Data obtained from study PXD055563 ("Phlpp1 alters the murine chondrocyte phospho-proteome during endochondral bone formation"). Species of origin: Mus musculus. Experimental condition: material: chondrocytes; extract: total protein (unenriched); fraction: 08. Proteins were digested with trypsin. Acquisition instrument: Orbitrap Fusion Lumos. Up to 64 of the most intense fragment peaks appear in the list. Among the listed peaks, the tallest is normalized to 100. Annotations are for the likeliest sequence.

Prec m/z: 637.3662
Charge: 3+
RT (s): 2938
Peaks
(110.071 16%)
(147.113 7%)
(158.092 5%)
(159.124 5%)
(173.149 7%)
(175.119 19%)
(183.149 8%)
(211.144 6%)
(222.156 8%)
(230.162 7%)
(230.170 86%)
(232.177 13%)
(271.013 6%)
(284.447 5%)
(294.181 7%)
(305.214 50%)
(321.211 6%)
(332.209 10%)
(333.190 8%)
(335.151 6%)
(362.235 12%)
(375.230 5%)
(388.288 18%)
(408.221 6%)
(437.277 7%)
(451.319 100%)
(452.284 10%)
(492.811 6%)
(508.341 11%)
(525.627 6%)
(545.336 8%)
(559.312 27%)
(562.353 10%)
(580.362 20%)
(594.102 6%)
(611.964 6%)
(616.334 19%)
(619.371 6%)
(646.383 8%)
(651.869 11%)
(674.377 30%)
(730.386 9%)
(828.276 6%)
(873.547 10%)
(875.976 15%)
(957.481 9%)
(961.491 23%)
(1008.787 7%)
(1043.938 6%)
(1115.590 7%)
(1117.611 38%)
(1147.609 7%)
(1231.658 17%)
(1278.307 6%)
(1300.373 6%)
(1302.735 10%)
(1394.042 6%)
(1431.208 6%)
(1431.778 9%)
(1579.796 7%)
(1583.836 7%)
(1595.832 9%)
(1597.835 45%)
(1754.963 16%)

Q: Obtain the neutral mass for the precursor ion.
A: 1909.077 Da = 3 × (m/z − 1.00728).

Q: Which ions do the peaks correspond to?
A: {"305.214": "tag ion", "451.319": "y1", "545.336": "b2-NH3", "559.312": "b7²⁺", "562.353": "y2-H2O", "580.362": "y2", "616.334": "b8²⁺", "674.377": "b3-NH3", "730.386": "b10²⁺", "1117.611": "b7", "1231.658": "b8"}

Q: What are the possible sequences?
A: [TMTpro]-TREPITDNVEK[TMTpro], probability 0.98

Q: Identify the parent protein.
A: ATPase MORC2A (Morc2a, Q69ZX6), residues 154 to 164.

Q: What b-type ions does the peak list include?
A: b7, b8 and b10.

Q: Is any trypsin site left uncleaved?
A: The enzyme failed to cut after R2, giving a count of 1.

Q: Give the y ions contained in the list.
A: y1 and y2.